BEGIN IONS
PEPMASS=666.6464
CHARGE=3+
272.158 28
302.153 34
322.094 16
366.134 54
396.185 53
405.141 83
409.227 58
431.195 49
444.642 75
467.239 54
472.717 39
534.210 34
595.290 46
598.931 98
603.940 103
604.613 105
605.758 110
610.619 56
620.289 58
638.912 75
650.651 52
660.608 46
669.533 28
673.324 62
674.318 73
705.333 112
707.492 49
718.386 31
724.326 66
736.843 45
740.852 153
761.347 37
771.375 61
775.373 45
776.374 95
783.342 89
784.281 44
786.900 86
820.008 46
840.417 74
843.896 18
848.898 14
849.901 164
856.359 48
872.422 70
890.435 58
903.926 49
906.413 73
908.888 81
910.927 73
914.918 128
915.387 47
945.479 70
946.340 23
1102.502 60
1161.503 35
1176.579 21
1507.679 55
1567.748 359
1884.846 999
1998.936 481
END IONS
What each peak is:
| m/z | ion |
|---|---|
| 302.153 | b3 |
| 405.141 | int. GMES |
| 431.195 | b4 |
| 620.289 | y10^2+ |
| 705.333 | y12^2+ |
| 740.852 | y13^2+ |
| 771.375 | y6 |
| 775.373 | y14-18^2+ |
| 843.896 | b16-18^2+ |
| 848.898 | y15^2+ |
| 872.422 | y7 |
| 1102.502 | y9 |
| 1567.748 | y14 |
| 1884.846 | y17 |
Candidate: IGMESAGIHETTYNSIM(+15.99)K (99%)
Mods: oxidation on M17
Molecular formula: C84H136N22O30S2
Error: -3.0 ppm
Share of listed intensity explained: 39%
Cleavages seen: 9 of 17
Neutral mass: 1996.917 Da
Termini: one end was not made by the enzyme

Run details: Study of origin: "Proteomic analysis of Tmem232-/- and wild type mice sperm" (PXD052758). In terms of species, the sample is from Mus musculus. Experimental condition: material: sperm from caudal epididymis; time: 8 weeks old; multiplexed genotypes: Tmem232 knockout and wild type. Digest: trypsin. The mass spectrometer was timsTOF Pro. Charge deconvolution was applied to those fragments whose charge was readable.